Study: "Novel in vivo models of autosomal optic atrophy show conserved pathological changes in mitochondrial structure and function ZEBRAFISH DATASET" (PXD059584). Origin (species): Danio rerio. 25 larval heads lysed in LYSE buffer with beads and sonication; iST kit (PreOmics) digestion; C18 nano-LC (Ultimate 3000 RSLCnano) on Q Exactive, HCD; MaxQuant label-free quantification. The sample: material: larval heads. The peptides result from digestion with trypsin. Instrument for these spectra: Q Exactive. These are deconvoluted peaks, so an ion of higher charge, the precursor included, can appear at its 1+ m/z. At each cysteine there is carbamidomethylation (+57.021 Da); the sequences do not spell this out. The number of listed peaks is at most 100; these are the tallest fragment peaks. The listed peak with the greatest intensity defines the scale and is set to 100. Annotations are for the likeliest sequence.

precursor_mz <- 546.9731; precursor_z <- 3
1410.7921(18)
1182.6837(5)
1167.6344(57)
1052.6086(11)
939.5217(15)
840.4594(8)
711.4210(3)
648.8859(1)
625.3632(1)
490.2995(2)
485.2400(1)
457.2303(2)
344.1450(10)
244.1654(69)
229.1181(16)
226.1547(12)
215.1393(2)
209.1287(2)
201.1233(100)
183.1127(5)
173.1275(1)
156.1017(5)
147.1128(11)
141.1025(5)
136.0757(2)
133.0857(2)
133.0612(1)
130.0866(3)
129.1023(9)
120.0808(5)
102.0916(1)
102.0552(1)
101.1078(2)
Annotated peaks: K immonium = 101.11; E immonium = 102.06; y1-H2O = 129.10; y1-NH3 = 130.09; y1 = 147.11; a2 = 201.12; y2-H2O = 226.15; b2 = 229.12; y2 = 244.17; b3 = 344.15; b4 = 457.23; y10 = 1182.68; y12 = 1410.79
Assignment: DIDIVELLRNVDPK [good]
Modifications: none | Formula: C72H123N19O24 | Calculated monoisotopic mass: 1637.8988 Da | Explained intensity: 67% | Precursor neutral mass: 1637.897 Da | Residues the ladder does not order: D1-I2, V5-D12